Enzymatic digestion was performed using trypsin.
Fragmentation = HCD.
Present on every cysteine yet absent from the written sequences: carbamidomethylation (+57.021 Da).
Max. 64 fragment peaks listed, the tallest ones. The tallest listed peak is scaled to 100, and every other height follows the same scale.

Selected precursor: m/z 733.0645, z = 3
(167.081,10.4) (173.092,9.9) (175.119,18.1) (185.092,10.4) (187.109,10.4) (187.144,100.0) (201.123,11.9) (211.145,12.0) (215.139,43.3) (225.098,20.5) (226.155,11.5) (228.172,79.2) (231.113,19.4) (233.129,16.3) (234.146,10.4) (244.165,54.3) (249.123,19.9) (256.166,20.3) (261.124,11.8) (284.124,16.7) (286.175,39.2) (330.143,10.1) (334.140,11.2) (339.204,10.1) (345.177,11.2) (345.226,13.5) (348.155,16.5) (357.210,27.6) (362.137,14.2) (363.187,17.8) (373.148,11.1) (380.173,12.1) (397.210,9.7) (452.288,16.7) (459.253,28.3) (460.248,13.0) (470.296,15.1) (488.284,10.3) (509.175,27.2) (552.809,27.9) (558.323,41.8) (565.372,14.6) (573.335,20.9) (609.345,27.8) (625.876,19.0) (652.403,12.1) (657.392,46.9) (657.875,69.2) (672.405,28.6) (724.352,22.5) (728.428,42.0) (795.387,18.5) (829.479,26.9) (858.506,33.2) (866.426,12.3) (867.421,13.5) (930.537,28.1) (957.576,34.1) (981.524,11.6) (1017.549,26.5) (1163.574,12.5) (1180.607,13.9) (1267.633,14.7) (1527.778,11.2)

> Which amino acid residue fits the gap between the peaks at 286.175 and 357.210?
The observed gap, 71.035, agrees with the residue mass of alanine (A), 71.037.

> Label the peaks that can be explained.
167.081 [int. SP-H2O] | 173.092 [int. TA] | 185.092 [int. SP] | 187.144 [a2] | 201.123 [int. LS] | 215.139 [b2] | 226.155 [y2-H2O] | 233.129 [int. PY-CO] | 244.165 [y2] | 256.166 [int. IAA] | 261.124 [int. PY] | 286.175 [b3] | 330.143 [int. SPY-H2O] | 339.204 [b4-H2O] | 348.155 [int. SPY] | 357.210 [b4] | 452.288 [b5-H2O] | 459.253 [y4] | 470.296 [b5] | 558.323 [y5] | 565.372 [b6-H2O] | 652.403 [b7-H2O] | 657.392 [y6] | 728.428 [y7] | 829.479 [y8] | 930.537 [b9] | 1017.549 [b10] | 1163.574 [y11-NH3] | 1180.607 [b11] | 1267.633 [b12] | 1527.778 [y14]

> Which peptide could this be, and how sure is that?
TIAALLSPYSYSTTAVVTNPK (99%)

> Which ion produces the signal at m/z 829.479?
mz=829.479; ion=y8; description=the last 8 residues (TAVVTNPK), charge 1+

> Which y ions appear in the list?
y2, y4, y5, y6, y7, y8 and y14.

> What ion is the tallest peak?
The ion observed at m/z 187.144 is a2. It represents the first 2 residues (TI), charge 1+, minus CO.

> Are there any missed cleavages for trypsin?
Zero missed sites.